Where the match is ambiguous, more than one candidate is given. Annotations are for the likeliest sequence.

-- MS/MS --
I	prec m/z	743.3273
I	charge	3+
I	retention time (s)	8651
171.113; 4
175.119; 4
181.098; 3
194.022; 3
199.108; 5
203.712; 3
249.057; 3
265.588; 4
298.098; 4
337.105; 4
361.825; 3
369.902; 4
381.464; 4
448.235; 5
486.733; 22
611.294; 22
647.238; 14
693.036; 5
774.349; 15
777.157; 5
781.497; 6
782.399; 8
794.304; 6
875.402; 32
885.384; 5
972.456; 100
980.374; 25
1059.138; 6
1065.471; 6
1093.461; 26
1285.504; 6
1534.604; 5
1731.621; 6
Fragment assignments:
| m/z | ion |
|---|---|
| 972.46 | y7 |
| 875.40 | y6 |
| 1093.46 | b8 |
| 980.37 | b7 |
| 611.29 | y4 |
| 486.73 | y7++ |
| 774.35 | y5 |
| 647.24 | b4 |
| 794.30 | b5 |
| 199.11 | int PT |
| 448.24 | y3 |
| 171.11 | int GL |
| 298.10 | b2 |
| 175.12 | y1 |
| 181.10 | int PT-H2O |
Interpretation: HC(cam)WYFEGLYPTYYIC(cam)R
Confidence: confident
Mods: carbamidomethylation on C2 and carbamidomethylation on C15 | Chemical formula: C106H138N24O26S2 | Error: -2.5 ppm | Matched intensity: 77% | Source protein: WW domain binding protein VOPP1 (VOPP1, Q96AW1) | Protein positions: 25-40 | Measured neutral mass: 2226.960 Da | Stretches of unproven order: H1-C2, W3-Y4, E6-G7, I14-C15

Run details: The sample comes from Homo sapiens. Conditions of this sample: strain: OVCAR5; material: exosomes from cell culture; health: epithelial ovarian cancer; method: Q Exactive LC-MS/MS. Cleaved with trypsin. Fragmentation was carried out by HCD.